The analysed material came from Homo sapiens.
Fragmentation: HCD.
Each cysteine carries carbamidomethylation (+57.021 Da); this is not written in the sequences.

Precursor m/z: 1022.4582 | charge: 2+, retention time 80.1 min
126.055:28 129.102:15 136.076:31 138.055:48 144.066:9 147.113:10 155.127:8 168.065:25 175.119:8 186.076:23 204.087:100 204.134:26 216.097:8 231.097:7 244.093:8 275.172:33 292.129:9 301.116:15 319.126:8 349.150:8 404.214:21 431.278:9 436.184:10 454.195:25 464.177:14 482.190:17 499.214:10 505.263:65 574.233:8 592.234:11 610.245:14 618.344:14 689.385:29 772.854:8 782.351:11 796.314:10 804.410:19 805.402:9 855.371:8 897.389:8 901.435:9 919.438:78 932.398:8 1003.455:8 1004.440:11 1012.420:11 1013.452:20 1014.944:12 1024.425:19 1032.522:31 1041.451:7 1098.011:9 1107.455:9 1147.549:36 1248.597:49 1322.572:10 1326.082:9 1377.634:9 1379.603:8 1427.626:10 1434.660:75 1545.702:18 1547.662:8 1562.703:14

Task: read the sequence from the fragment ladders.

For the precursor at m/z 1022.4582 in charge state 2+, the neutral mass is 2042.902 Da.

y ions read from the C-terminal end; the starting point is water plus a proton (19.018):
y1 147.113: +128.095 = K
y2 204.134: +57.021 = G
y3 275.172: +71.038 = A
y4 404.214: +129.042 = E
y5 505.263: +101.049 = T
y6 618.344: +113.081 = L/I
y7 689.385: +71.041 = A
y8 804.410: +115.025 = D
y9 919.438: +115.028 = maybe D
y10 1032.522: +113.084 = L/I
y11 1147.549: +115.027 = D
y12 1248.597: +101.048 = T
y13 1377.634: +129.037 = E
y14 1434.660: +57.026 = G
y15 1562.703: +128.043 = Q
Subtracting the last y ion from MH+: 481.21 = an unresolved gap

Reading the b ions from the N-terminus, with a proton (1.007) as the start:
b(n) 319.126: +318.119 = an unresolved gap
b(n) 482.190: +163.064 = Y
b(n) 610.245: +128.055 = Q
b(n) 796.314: +186.069 = possibly W, or A + D, or E + G

So far the sequence reads [gap 318.119]YQGETDL[gap 115.028]DALTEAGK, with masses in place of the unread parts. L is written for L/I.

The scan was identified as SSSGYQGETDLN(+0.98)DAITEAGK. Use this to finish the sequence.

The gap of 318.119 is SSSG, calculated 318.118.
The gap of 115.028 is N(+0.98), calculated 115.027.
Whole peptide: calculated 2042.892 Da, measured 2042.902.

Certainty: confident
Assignments:
* 129.102 = y1-H2O
* 136.076 = Y immonium
* 147.113 = y1
* 204.134 = y2
* 231.097 = internal ET
* 244.093 = b3-H2O
* 275.172 = y3
* 292.129 = internal YQ
* 301.116 = b4-H2O
* 319.126 = b4
* 349.150 = internal GYQ
* 404.214 = y4
* 436.184 = internal SGYQ
* 454.195 = a5
* 464.177 = b5-H2O
* 482.190 = b5
* 505.263 = y5
* 592.234 = b6-H2O
* 610.245 = b6
* 618.344 = y6
* 689.385 = y7
* 772.854 = y15-H2O++
* 796.314 = b8
* 804.410 = y8
* 901.435 = y9-H2O
* 919.438 = y9
* 1013.452 = parent-H2O++
* 1032.522 = y10
* 1107.455 = b11-H2O
* 1147.549 = y11
* 1248.597 = y12
* 1377.634 = y13
* 1434.660 = y14
* 1545.702 = y15-NH3
* 1562.703 = y15